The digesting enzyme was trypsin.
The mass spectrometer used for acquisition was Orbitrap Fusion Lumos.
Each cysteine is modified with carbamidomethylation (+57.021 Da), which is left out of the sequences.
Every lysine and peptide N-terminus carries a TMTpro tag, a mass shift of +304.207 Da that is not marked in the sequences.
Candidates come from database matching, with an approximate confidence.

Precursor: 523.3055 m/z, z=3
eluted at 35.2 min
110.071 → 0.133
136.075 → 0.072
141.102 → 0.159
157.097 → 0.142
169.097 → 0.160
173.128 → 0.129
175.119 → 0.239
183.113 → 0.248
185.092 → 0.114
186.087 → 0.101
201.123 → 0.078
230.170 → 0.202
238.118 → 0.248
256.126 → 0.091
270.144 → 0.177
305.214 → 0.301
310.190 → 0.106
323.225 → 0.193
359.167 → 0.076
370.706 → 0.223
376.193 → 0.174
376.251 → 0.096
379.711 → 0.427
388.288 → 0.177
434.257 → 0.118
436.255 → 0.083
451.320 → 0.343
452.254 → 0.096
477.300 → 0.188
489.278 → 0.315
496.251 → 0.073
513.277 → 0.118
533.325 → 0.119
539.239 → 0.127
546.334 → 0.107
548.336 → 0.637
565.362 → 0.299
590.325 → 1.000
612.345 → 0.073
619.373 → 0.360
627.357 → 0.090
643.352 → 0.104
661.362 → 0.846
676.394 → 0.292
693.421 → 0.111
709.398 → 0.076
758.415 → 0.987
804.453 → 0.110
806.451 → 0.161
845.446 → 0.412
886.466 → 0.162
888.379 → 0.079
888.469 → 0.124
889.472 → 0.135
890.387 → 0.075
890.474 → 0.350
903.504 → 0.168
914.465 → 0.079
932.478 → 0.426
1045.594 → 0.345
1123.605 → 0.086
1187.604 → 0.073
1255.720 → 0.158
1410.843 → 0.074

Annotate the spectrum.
{"451.320": "y1 +K", "565.362": "y2 +N", "693.421": "y3 +Q", "376.251": "b1 +A", "477.300": "b2 +T", "548.336": "b3 +A", "619.373": "b4 +A", "676.394": "b5 +G", "804.453": "b6 +Q", "305.214": "intact tag"}

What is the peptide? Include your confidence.
ATAAGQAQNK (99%)